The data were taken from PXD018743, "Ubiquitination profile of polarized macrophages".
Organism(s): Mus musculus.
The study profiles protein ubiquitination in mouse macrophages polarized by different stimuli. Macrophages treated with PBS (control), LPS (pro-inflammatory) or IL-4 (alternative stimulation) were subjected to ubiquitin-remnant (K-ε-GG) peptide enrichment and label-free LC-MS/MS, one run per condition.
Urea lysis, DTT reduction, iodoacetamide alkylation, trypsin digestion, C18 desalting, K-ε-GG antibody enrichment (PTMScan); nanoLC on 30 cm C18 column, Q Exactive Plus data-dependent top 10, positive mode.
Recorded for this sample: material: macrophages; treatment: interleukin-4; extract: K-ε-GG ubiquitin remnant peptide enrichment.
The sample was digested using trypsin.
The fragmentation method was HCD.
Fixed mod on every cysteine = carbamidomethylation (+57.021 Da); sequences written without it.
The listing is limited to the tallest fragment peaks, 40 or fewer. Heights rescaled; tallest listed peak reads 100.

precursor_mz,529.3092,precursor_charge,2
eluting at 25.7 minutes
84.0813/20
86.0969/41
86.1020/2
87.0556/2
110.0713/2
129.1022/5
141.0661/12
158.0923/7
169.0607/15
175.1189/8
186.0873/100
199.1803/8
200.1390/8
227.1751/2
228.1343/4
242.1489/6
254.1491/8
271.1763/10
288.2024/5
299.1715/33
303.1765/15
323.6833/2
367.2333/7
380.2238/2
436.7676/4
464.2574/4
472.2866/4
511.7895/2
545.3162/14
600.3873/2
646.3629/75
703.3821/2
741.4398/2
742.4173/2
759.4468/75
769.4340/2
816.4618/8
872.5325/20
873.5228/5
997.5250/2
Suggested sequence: ANIITK(+114.04)GAR
How sure: 99%
Mods: a diglycine remnant of ubiquitin on K6
Elemental formula: C44H80N16O14
Theoretical neutral mass: 1056.6040 Da
Bonds covered: 6 of 8
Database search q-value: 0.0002
From protein: Molybdenum cofactor sulfurase (Mocos, Q14CH1)
Protein positions: 765-773
Measured neutral mass: 1056.604 Da
Identified fragments: 86.0969 is imm(L/I), 87.0556 is imm(N), 158.0923 is a2, 169.0607 is b2-NH3, 175.1189 is y1, 186.0873 is b2, 199.1803 is int II-CO, 200.1390 is int NI-CO, 227.1751 is int II, 228.1343 is int NI, 271.1763 is a3, 299.1715 is b3, 303.1765 is y3, 323.6833 is y5++, 380.2238 is y6++, 436.7676 is y7++, 545.3162 is y4, 646.3629 is y5, 741.4398 is y6-H2O, 742.4173 is y6-NH3, 759.4468 is y6, 872.5325 is y7